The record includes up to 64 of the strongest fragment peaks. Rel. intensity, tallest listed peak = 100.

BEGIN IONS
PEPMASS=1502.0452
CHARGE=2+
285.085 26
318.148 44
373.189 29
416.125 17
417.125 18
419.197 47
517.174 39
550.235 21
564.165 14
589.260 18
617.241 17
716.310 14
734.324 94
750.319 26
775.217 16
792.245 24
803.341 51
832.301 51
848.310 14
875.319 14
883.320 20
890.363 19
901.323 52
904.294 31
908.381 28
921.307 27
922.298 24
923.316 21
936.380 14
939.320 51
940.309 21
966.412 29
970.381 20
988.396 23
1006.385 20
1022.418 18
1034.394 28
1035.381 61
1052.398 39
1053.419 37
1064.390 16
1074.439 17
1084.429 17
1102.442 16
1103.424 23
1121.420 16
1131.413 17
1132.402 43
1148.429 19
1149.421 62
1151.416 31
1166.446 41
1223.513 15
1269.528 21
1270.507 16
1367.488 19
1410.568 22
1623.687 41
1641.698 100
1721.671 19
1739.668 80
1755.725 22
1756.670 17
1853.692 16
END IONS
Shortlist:
- DDGEM[Oxidation]GGNFLNPFQSESYS[Phospho]PSMTMS[Phospho]V | very strong
Modifications: oxidation on M5, phosphorylation on S19 and phosphorylation on S25
Chemical formula: C119H177N29O52P2S3
Calculated mass: 3002.0735 Da
Matched intensity: 57%
Backbone bonds with an ion: 11 of 25
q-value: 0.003
Protein: Single-stranded DNA-binding protein 2 (SSBP2, P81877)
Position in protein: 336-361
Observed mass: 3002.076 Da
Stretches of unproven order: D1-E4, G6-N8, P12-F13, Q14-S19, P20-M22, S25-V26
What each peak is: 285.09 -> y2 +S[Phospho]V; 416.13 -> y3 +M; 517.17 -> y4 +T; 832.30 -> y7 +PSM; 417.13 -> b4; 564.17 -> b5 +M[Oxidation]; 792.25 -> b8 +GGN; 939.32 -> b9 +F; 1052.40 -> b10 +L; 1166.45 -> b11 +N; 1410.57 -> b13 +PF; 318.15 -> y3-H3PO4; 419.20 -> y4-H3PO4; 550.24 -> y5-H3PO4; 734.32 -> y7-H3PO4; 901.32 -> y8-H3PO4; 1064.39 -> y9-H3PO4; 1151.42 -> y10-H3PO4; 1367.49 -> y12-H3PO4; 1739.67 -> y15-H3PO4; 1853.69 -> y16-H3PO4; 775.22 -> b8-NH3; 875.32 -> b9-CH4SO; 921.31 -> b9-H2O; 922.30 -> b9-NH3; 1034.39 -> b10-H2O; 1035.38 -> b10-NH3; 1102.44 -> b11-CH4SO; 1148.43 -> b11-H2O; 1149.42 -> b11-NH3; 373.19 -> int(PFQ); 589.26 -> int(PFQSE)

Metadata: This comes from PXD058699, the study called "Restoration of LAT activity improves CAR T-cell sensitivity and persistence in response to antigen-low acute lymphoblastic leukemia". Sample organism: Homo sapiens. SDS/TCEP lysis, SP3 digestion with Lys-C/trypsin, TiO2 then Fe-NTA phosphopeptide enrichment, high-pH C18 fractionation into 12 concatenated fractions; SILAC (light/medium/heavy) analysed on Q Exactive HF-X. Proteins were cut into peptides with trypsin. The instrument was Q Exactive HF-X. The peak lists were processed by MaxQuant, which moves fragments of known charge to their 1+ m/z.